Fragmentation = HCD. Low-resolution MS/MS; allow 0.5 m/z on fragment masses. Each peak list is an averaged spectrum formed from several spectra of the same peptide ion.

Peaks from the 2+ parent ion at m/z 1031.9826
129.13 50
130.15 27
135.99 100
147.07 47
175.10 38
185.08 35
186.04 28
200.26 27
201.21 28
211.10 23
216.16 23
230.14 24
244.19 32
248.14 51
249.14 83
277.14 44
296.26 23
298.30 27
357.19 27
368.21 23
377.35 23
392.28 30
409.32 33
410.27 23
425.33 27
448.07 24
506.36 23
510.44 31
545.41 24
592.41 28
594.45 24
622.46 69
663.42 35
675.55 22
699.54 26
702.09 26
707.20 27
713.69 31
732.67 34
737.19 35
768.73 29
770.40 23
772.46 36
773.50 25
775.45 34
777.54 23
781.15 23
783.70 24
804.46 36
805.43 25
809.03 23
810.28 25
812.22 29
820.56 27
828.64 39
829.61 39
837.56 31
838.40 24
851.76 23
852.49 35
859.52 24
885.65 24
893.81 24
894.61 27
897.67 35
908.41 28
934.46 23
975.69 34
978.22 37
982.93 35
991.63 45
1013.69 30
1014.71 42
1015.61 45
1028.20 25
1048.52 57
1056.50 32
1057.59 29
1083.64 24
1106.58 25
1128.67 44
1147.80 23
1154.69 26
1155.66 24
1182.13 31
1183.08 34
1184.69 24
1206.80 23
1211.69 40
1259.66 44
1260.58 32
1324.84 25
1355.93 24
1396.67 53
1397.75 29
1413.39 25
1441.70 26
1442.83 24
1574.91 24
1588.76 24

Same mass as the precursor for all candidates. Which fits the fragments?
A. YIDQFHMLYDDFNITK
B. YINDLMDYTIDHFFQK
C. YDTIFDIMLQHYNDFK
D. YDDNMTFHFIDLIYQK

(A)

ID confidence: 99%
Fragment ions: {"147.07": "y1", "248.14": "y2", "622.46": "y5", "737.19": "y6", "852.49": "y7", "1015.61": "y8", "1128.67": "y9", "1259.66": "y10", "1396.67": "y11", "772.46": "y12^2", "277.14": "b2", "392.28": "b3", "804.46": "b6", "1048.52": "b8", "1211.69": "b9", "1441.70": "b11", "1588.76": "b12", "129.13": "y1-H2O", "230.14": "y2-H2O", "249.14": "a2", "1260.58": "y10 13C", "1397.75": "y11 13C", "1442.83": "b11 13C"}